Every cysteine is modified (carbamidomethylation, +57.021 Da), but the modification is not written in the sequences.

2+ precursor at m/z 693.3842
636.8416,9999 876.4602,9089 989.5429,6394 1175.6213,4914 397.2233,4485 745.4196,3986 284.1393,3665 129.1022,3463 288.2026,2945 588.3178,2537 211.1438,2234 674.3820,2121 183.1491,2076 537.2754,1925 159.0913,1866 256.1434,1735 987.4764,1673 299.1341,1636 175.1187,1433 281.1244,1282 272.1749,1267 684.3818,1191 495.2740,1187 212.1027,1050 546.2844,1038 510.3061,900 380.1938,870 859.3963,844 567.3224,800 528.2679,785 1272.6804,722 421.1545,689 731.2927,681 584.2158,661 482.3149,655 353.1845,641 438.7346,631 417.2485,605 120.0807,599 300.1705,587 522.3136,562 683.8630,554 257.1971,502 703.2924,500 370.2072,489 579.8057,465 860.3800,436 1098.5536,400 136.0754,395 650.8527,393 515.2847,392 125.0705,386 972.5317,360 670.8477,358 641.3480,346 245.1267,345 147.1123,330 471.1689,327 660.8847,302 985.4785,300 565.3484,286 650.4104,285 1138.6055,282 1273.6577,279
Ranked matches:
1. LPWIMAKEEIR - 99%
PTMs: none | Monoisotopic mass: 1384.7537 Da | Bonds covered: 10 of 10 | Residues whose order the peaks leave open: none
Identified fragments: [(159.0913, "W immonium"), (175.1187, "y1"), (183.1491, "a2"), (211.1438, "b2"), (256.1434, "internal PW-CO"), (272.1749, "internal WI-CO"), (284.1393, "internal PW"), (288.2026, "y2"), (300.1705, "internal WI"), (397.2233, "b3"), (417.2485, "y3"), (438.7346, "y7²⁺"), (482.3149, "a4"), (495.2740, "y8²⁺"), (510.3061, "b4"), (546.2844, "y4"), (579.8057, "y9-NH3²⁺"), (588.3178, "y9²⁺"), (636.8416, "y10²⁺"), (641.3480, "b5"), (674.3820, "y5"), (684.3818, "p-H2O²⁺"), (745.4196, "y6"), (876.4602, "y7"), (989.5429, "y8"), (1175.6213, "y9"), (1272.6804, "y10")]

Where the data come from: Conditions of this sample: run type: standard. Precursor fragmentation: HCD. Origin: chemical peptide synthesis.